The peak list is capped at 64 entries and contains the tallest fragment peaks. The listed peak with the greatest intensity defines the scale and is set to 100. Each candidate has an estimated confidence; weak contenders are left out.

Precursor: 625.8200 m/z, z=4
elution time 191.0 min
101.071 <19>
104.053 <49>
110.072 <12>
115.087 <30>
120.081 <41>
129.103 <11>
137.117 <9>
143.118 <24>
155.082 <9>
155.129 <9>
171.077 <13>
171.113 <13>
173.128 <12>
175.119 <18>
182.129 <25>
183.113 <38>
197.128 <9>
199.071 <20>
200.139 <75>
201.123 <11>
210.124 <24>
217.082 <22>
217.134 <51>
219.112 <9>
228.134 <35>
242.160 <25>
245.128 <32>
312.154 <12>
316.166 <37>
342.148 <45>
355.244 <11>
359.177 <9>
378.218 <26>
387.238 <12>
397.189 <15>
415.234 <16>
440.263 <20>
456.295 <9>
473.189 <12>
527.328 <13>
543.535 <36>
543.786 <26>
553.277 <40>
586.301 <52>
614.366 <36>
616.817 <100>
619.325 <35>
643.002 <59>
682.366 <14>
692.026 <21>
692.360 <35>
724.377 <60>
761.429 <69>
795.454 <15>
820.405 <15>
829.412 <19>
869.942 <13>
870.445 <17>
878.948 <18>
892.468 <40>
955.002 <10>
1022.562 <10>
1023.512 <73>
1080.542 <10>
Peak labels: immonium F (120.081), y1 (175.119), b2-H2O (199.071), b2 (217.082), b3-H2O (312.154), int. PFA (316.166), int. VVR (355.244), y7^2 (378.218), int. PFAV (415.234), y20^4 (543.535), y20^4 13C (543.786), y15^3 (553.277), y16^3 (586.301), y17^3 (619.325), y18^3 (643.002), y19^3 (692.026), y19^3 13C (692.360), y20^3 (724.377), y15-H2O^2 (820.405), y15^2 (829.412), y16-H2O^2 (869.942), y16-H2O^2 13C (870.445), y16^2 (878.948), y18-H2O^2 (955.002)
Possible identities:
1. ESIPFAVVGSC[Carbamidomethyl]EVVRDGGNRPVR, 0.90
Chemical formula: C106H174N34O34S | Monoisotopic mass: 2499.2652 Da | Precursor mass error: -5.7 ppm | Explained intensity: 39% | Backbone bonds with an ion: 9 of 22 | From protein: Septin-1 (SEPTIN1, Q8WYJ6) | Position in protein: 226-248 | Protein's organism: Homo sapiens

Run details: Source species: Homo sapiens. The sample: material: formalin-fixed paraffin-embedded tumor tissue; clinical group: diffuse large B-cell lymphoma; mixed: patient tumor and super-SILAC cell line standard; extract: tryptic peptides, strong anion exchange fractionation. Cleavage enzyme: trypsin. Precursor fragmentation: HCD.